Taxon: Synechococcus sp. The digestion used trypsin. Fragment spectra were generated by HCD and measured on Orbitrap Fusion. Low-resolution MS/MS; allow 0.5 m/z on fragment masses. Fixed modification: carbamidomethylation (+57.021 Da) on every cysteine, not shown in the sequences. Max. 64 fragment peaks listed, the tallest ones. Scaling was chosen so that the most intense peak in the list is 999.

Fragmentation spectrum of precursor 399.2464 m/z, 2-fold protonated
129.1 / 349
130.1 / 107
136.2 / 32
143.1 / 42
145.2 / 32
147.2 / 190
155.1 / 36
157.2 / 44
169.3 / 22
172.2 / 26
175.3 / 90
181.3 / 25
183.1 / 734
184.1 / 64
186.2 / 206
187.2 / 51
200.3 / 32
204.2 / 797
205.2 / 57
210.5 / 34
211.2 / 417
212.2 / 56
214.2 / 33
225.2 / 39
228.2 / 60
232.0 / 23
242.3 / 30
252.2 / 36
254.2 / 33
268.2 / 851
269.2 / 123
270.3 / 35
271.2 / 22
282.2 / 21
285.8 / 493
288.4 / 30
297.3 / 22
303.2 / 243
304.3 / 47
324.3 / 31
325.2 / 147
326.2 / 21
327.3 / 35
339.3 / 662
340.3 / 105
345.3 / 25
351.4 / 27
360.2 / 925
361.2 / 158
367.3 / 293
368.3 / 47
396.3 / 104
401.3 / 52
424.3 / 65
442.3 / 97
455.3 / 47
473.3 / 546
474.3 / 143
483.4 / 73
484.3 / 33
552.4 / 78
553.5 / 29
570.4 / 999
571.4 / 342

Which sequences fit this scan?
GGIPLGVGK - almost certain, 99%

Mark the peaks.
570.4 [y6]; 360.2 [y4]; 204.2 [y2]; 473.3 [y5]; 285.8 [y6^2]; 129.1 [y1-H2O]; 571.4 [y6 13C]; 303.2 [y3]; 186.2 [y2-H2O]; 147.2 [y1]; 361.2 [y4 13C]; 325.2 [b4]; 474.3 [y5 13C]; 228.2 [b3]

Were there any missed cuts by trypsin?
There are none.